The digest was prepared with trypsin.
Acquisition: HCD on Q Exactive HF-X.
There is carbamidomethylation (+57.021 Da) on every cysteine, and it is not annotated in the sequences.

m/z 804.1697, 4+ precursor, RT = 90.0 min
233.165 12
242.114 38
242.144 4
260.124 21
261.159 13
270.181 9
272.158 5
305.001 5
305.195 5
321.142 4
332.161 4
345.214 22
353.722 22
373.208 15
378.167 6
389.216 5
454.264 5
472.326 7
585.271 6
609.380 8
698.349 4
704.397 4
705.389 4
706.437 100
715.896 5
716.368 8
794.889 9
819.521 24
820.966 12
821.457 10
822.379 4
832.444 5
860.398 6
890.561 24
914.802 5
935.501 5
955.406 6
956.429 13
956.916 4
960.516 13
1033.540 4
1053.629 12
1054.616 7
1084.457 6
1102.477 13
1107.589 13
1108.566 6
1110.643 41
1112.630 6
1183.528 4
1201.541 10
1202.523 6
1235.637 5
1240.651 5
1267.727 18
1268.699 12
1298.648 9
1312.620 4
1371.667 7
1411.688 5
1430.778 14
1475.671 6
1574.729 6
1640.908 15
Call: unknown
Observed mass: 3212.650 Da